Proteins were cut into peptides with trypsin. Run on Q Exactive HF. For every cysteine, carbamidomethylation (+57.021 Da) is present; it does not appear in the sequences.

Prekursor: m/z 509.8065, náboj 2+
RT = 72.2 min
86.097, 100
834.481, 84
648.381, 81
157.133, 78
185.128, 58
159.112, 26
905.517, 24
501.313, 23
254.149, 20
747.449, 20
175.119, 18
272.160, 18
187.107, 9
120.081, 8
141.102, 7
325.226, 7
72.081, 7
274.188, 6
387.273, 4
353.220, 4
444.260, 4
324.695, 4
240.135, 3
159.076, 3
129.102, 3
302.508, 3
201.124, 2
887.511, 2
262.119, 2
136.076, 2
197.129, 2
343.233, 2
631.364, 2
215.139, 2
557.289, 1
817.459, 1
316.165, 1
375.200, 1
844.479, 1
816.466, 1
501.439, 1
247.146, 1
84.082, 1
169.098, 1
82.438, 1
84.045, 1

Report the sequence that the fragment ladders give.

Precursor m/z = 509.8065, charge = 2+, neutral mass = 1017.598 Da.

y series | from C-terminus | start H2O + H+ (19.018):
y1 175.119: +156.101 = R
y2 274.188: +99.069 = V
y3 387.273: +113.085 = L/I
y4 501.313: +114.040 = N
y5 648.381: +147.068 = F
y6 747.449: +99.068 = V
y7 834.481: +87.032 = S
y8 905.517: +71.036 = A
Delta (MH+ - last y): 113.09 = L/I

Stepping through the b ions from the N-terminus, beginning from a proton (1.007):
b2 185.128: +184.121 = maybe A + L/I; order not shown
b3 272.160: +87.032 = S

The peptide that matches is LASVFNLVR, with a calculated mass of 1017.597 Da. The steps do not tell L from I, so the letters chosen there are not shown by the ladders.

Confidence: confident
What each peak is:
72.081: imm(V)
86.097: imm(L/I)
120.081: imm(F)
157.133: a2
159.076: internal AS
159.112: internal SV-CO
169.098: internal SV-H2O
175.119: y1
185.128: b2
187.107: internal SV
254.149: b3-H2O
262.119: internal FN
272.160: b3
274.188: y2
324.695: y5++
353.220: b4-H2O
375.200: internal FNL
387.273: y3
444.260: y8-H2O++
501.313: y4
648.381: y5
747.449: y6
816.466: y7-H2O
817.459: y7-NH3
834.481: y7
887.511: y8-H2O
905.517: y8